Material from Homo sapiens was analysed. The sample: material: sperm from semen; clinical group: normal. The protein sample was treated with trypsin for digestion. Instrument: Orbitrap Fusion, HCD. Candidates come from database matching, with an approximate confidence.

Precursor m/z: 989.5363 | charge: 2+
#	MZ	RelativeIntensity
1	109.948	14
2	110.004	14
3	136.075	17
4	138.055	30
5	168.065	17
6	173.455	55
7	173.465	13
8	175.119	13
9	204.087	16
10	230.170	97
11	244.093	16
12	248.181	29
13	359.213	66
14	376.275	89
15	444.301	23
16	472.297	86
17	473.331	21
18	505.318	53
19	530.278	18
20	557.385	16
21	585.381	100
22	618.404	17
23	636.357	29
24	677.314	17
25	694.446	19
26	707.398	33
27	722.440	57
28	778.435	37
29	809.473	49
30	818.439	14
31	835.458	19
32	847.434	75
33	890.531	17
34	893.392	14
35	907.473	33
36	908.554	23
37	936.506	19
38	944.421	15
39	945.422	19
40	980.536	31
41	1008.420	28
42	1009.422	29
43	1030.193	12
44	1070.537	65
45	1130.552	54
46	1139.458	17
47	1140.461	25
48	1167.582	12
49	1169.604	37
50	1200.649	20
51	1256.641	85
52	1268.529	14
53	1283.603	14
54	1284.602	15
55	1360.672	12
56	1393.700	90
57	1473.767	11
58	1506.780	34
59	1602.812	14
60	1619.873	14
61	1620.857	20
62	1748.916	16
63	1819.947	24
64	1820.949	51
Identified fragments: 376.275 -> y1+ | 505.318 -> y2+ | 618.404 -> y3+ | 778.435 -> y4+ | 907.473 -> y5+ | 1070.537 -> y6+ | 1169.604 -> y7+ | 1256.641 -> y8+ | 1393.700 -> y9+ | 1506.780 -> y10+ | 1619.873 -> y11+ | 359.213 -> b1+ | 472.297 -> b2+ | 585.381 -> b3+ | 722.440 -> b4+ | 809.473 -> b5+ | 1200.649 -> b8+ | 1360.672 -> b9+ | 1473.767 -> b10+ | 1602.812 -> b11+ | 890.531 -> b6-H2O+ | 444.301 -> a2+ | 557.385 -> a3+ | 694.446 -> a4+ | 980.536 -> p-H2O++ | 136.075 -> imm. Y | 230.170 -> intact tag
Interpretation: (tmt)-EILHSVYEC(cam)IEK(tmt) (confidence 99%)
Modified residues: a TMT 6/10/11-plex tag on the N-terminus, carbamidomethylation on C9 and a TMT 6/10/11-plex tag on K12
Monoisotopic mass: 1977.0647 Da
Precursor mass error: -3.4 ppm
Explained intensity: 58%
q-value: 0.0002
Measured neutral mass: 1977.058 Da
Probable second peptide in the scan: (tmt)-NADM(ox)SEDMQQDAVDC(cam)ATQAMEK(tmt), 3+, precursor 988.10. Ions: 530.278 -> b3+ | 636.357 -> y3+ | 677.314 -> b4+ | 707.398 -> y4+ | 835.458 -> y5+ | 893.392 -> b6+ | 936.506 -> y6+ | 1008.420 -> b7+ | 1139.458 -> b8+